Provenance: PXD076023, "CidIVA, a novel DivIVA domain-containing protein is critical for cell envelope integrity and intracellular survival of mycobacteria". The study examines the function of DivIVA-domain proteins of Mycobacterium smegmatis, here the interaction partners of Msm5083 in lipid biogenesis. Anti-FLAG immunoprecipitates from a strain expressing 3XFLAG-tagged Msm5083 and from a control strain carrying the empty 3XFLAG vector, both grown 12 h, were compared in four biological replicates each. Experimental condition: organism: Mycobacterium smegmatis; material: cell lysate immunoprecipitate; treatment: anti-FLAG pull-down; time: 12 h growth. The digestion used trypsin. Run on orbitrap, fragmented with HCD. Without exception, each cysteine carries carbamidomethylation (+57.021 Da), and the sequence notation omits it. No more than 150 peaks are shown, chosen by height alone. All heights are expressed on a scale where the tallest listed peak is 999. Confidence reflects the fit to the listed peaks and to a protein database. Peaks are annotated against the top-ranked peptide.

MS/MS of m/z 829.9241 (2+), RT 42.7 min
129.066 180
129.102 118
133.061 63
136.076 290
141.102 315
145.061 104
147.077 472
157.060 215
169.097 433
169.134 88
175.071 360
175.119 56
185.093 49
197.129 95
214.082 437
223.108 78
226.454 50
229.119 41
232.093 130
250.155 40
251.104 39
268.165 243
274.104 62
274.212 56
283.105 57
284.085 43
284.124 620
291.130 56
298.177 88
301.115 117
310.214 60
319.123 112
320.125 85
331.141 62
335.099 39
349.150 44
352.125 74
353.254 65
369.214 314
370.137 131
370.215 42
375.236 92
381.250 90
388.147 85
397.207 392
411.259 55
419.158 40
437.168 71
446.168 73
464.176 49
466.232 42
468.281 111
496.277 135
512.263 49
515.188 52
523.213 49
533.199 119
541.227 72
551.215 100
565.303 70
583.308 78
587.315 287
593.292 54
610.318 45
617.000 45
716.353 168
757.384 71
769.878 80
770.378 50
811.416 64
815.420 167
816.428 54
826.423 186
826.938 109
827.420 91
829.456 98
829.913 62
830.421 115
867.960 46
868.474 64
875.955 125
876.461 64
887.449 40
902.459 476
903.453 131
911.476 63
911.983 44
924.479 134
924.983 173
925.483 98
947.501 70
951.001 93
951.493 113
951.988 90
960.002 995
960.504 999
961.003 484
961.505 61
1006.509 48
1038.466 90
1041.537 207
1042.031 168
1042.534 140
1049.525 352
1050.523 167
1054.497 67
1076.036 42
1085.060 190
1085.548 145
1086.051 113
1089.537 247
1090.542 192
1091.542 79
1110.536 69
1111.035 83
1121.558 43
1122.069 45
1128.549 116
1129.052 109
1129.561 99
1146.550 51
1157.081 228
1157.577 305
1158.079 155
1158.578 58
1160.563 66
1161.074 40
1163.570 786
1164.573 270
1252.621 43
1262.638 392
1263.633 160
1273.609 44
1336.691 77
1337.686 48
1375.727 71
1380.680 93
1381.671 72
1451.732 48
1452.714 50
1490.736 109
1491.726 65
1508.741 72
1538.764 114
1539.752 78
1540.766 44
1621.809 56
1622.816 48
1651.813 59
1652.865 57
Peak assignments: 175.119 y1, 375.236 y3, 587.315 y5, 716.353 y6, 815.420 y7, 902.459 y8, 1049.525 y9, 1163.570 y10, 1262.638 y11, 1375.727 y12, 1490.736 y13, 169.097 b2, 284.124 b3, 397.207 b4, 496.277 b5, 610.318 b6, 757.384 b7, 1146.550 y10-NH3, 593.292 b6-NH3, 141.102 a2, 369.214 a4, 468.281 a5, 331.141 int. NFS-H2O, 349.150 int. NFS, 370.215 a4 isotope, 816.428 y7 isotope, 1050.523 y9 isotope, 1164.573 y10 isotope, 1263.633 y11 isotope
Plausible peptides:
- PADIVNFSVEPDVTR - 0.99
Formula: C73H115N19O25
Explained intensity: 31%
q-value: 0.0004
Precursor neutral mass: 1657.834 Da
Residues whose order the peaks leave open: P1-A2, P11-D12, V13-T14